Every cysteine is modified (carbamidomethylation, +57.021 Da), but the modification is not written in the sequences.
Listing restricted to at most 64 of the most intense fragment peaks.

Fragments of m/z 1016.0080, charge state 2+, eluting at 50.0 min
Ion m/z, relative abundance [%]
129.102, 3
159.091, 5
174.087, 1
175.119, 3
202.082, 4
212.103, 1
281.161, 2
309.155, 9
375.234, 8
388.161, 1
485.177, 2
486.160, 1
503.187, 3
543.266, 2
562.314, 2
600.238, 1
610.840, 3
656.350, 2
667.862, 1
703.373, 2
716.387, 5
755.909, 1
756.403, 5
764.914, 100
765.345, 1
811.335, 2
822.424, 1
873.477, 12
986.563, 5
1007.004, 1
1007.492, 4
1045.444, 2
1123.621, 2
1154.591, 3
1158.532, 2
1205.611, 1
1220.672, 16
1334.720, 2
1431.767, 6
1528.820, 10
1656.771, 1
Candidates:
  NSWDPPNPHIGINVN[Deamidated]SIR (80%)
  NSWDPPNPHIGIN[Deamidated]VNSIR (15%)
Same sequence; the site is what is uncertain.
Neutral mass: 2030.001 Da
Ion assignments under the best match: [(175.119, "y1"), (375.234, "y3"), (703.373, "y6"), (873.477, "y8"), (986.563, "y9"), (1123.621, "y10"), (562.314, "y10(2+)"), (1220.672, "y11"), (610.840, "y11(2+)"), (1334.720, "y12"), (667.862, "y12(2+)"), (1431.767, "y13"), (716.387, "y13(2+)"), (1528.820, "y14"), (764.914, "y14(2+)"), (822.424, "y15(2+)"), (202.082, "b2"), (388.161, "b3"), (503.187, "b4"), (600.238, "b5"), (811.335, "b7"), (1045.444, "b9"), (1158.532, "b10"), (1656.771, "b15"), (755.909, "y14-18(2+)"), (756.403, "y14-17(2+)"), (485.177, "b4-18"), (486.160, "b4-17"), (174.087, "a2"), (1007.004, "p-18(2+)"), (1007.492, "p-17(2+)"), (212.103, "int PN"), (309.155, "int PPN"), (543.266, "int PPNPH"), (656.350, "int PPNPHI"), (159.091, "imm. W")]

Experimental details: Recorded for this sample: organism: Glycine max; material: soybean protein isolate; extract: alkaline extraction, acid precipitation, soluble at pH 7.2, ultrafiltration 3 kDa. Digestion protease: trypsin. These are HCD spectra acquired on Orbitrap Exploris 480.